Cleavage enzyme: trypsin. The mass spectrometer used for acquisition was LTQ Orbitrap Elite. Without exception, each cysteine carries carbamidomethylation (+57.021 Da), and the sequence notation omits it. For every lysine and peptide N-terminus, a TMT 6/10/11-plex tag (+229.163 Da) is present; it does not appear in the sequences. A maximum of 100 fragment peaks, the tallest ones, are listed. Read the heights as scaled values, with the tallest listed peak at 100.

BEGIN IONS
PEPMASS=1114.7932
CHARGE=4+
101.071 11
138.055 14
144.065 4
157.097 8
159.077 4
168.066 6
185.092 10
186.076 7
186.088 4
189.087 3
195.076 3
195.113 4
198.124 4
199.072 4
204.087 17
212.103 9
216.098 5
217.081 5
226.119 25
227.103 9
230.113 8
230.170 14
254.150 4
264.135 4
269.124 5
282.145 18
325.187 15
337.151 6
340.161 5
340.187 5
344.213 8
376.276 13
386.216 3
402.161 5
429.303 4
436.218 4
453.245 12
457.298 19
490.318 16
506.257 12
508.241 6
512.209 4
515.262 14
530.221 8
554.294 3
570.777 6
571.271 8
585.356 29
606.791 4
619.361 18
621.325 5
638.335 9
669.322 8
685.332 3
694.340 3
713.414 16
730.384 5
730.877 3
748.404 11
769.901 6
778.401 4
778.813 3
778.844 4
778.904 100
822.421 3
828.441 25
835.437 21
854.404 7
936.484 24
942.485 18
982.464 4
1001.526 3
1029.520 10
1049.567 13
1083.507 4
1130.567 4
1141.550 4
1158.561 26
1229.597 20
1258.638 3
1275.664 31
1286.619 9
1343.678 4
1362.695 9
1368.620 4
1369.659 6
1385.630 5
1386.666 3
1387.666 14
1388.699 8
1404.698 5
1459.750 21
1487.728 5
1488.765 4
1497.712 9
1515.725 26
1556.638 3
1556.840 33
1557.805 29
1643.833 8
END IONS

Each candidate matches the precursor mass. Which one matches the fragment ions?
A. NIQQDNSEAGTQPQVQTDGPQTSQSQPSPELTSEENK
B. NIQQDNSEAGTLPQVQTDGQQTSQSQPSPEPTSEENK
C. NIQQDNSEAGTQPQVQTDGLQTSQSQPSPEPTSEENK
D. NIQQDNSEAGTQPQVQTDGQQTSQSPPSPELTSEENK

D, which is NIQQDNSEAGTQPQVQTDGQQTSQSPPSPELTSEENK. Tally of matched b and y ions: 24 for A, 17 for B, 18 for C and 27 for D.

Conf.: high, 99%
Matched peaks:
* 101.071 = immonium Q
* 157.097 = int(SP-CO)
* 159.077 = int(GT)
* 185.092 = int(SP)
* 186.088 = int(GQ)
* 189.087 = int(TS)
* 195.113 = int(PP)
* 198.124 = int(QP-CO)
* 199.072 = int(SE-H2O)
* 212.103 = int(TQ-H2O)
* 216.098 = int(SQ)
* 217.081 = int(SE)
* 226.119 = int(QP)
* 227.103 = int(PE)
* 230.113 = int(TQ)
* 230.170 = intact tag
* 264.135 = int(SPP-H2O)
* 282.145 = int(SPP)
* 325.187 = int(PQV)
* 340.187 = int(PEL)
* 344.213 = b1
* 376.276 = y1
* 402.161 = int(NSEA)
* 429.303 = a2
* 453.245 = int(QPQV)
* 457.298 = b2
* 490.318 = y2
* 508.241 = int(PPSPE)
* 554.294 = int(PQVQT)
* 585.356 = b3
* 619.361 = y3
* 621.325 = int(PPSPEL)
* 638.335 = y9^2
* 669.322 = int(PQVQTD)
* 713.414 = b4
* 730.384 = y11^2
* 748.404 = y4
* 769.901 = y12-H2O^2
* 778.904 = y12^2
* 822.421 = y13^2
* 828.441 = b5
* 835.437 = y5
* 936.484 = y6
* 942.485 = b6
* 1001.526 = a7
* 1029.520 = b7
* 1049.567 = y7
* 1130.567 = a8
* 1158.561 = b8
* 1229.597 = b9
* 1258.638 = y9-NH3
* 1275.664 = y9
* 1286.619 = b10
* 1362.695 = y10
* 1369.659 = b11-H2O
* 1387.666 = b11
* 1459.750 = y11
* 1487.728 = a12
* 1497.712 = b12-H2O
* 1515.725 = b12
* 1643.833 = y13